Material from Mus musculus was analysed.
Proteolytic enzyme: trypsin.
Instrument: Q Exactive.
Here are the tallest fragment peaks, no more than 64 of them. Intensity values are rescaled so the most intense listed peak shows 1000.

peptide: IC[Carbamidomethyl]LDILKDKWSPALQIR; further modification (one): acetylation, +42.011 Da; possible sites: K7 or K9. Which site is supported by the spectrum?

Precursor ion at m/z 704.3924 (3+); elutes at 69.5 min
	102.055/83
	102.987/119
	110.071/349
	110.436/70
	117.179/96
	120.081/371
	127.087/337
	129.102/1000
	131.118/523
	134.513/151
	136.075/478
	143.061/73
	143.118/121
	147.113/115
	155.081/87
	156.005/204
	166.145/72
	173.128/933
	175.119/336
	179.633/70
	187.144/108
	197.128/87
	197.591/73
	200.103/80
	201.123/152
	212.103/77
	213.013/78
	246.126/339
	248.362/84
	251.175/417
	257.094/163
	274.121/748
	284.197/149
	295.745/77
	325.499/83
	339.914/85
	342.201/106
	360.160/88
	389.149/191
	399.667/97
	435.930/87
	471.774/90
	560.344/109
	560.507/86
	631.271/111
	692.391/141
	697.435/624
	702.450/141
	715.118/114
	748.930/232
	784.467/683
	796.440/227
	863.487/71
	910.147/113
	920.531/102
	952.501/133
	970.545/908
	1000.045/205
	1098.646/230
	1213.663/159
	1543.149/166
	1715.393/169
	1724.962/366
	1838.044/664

The position is K7, as in IC[Carbamidomethyl]LDILK[Acetyl]DKWSPALQIR. The signal assigned to y9+ at 1098.646 and y10+ at 1213.663 is compatible with K7 and not with K9.

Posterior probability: 98%
Identified fragments:
m/z 143.118: Imm-K(ac)
m/z 175.119: y1+
m/z 246.126: a2+
m/z 274.121: b2+
m/z 342.201: int. LDI
m/z 389.149: int. C[Carbamidomethyl]LD
m/z 692.391: y11++
m/z 697.435: y6+
m/z 748.930: y12++
m/z 784.467: y7+
m/z 970.545: y8+
m/z 1098.646: y9+
m/z 1213.663: y10+
m/z 1724.962: y14+
m/z 1838.044: y15+